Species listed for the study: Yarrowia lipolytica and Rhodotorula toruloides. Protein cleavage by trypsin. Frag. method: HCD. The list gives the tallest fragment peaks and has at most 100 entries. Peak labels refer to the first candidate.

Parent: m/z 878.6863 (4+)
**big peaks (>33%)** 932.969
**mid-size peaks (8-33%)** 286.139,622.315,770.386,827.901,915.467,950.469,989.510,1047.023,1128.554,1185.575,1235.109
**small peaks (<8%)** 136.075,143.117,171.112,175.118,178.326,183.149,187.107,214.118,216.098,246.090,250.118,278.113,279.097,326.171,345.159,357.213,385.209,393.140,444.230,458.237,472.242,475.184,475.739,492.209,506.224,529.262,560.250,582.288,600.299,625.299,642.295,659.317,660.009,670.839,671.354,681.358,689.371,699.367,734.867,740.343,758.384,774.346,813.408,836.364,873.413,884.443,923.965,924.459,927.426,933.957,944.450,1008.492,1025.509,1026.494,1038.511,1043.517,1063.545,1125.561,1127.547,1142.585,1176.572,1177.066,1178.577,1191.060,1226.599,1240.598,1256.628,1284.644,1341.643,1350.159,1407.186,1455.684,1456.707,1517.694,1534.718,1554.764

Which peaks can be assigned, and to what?
175.118 [y(1)+]; 689.371 [y(5)+]; 915.467 [y(7)+]; 458.237 [y(7)++]; 1127.547 [y(9)+]; 670.839 [y(11)++]; 734.867 [y(12)++]; 770.386 [y(13)++]; 827.901 [y(14)++]; 884.443 [y(15)++]; 932.969 [y(16)++]; 622.315 [y(16)+++]; 989.510 [y(17)++]; 660.009 [y(17)+++]; 1047.023 [y(18)++]; 1128.554 [y(19)++]; 1185.575 [y(20)++]; 1235.109 [y(21)++]; 1284.644 [y(22)++]; 1350.159 [y(23)++]; 1407.186 [y(24)++]; 1456.707 [y(25)++]; 171.112 [b(2)+]; 286.139 [b(3)+]; 385.209 [b(4)+]; 472.242 [b(5)+]; 600.299 [b(6)+]; 699.367 [b(7)+]; 813.408 [b(8)+]; 944.450 [b(9)+]; 1043.517 [b(10)+]; 1142.585 [b(11)+]; 1256.628 [b(12)+]; 1534.718 [b(14)+]; 923.965 [y(16)-H2O++]; 924.459 [y(16)-NH3++]; 1038.511 [y(18)-NH3++]; 1176.572 [y(20)-H2O++]; 1177.066 [y(20)-NH3++]; 1226.599 [y(21)-NH3++]; 1341.643 [y(23)-NH3++]; 582.288 [b(6)-H2O+]; 681.358 [b(7)-H2O+]; 927.426 [b(9)-NH3+]; 1025.509 [b(10)-H2O+]; 1026.494 [b(10)-NH3+]; 1125.561 [b(11)-NH3+]; 1517.694 [b(14)-NH3+]; 143.117 [a(2)+]; 357.213 [a(4)+]; 187.107 [int VS]; 214.118 [int VN]; 216.098 [int SQ]; 246.090 [int NM]; 250.118 [int NY-CO]; 278.113 [int NY]; 279.097 [int YD]; 326.171 [int DLP]; 345.159 [int VNM]; 393.140 [int NYD]; 444.230 [int VNMV]; 492.209 [int VNYD]; 506.224 [int NYDL]; 136.075 [imm. Y]

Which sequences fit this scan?
GIDVSQVNMVVNYDLPLDAQGRPDPETYLHR (confidence 99%)

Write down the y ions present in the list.
y1, y5, y7, y9, y11, y12, y13, y14, y15, y16, y17, y18, y19, y20, y21, y22, y23, y24 and y25.

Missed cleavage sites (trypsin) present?
Missed sites: 0.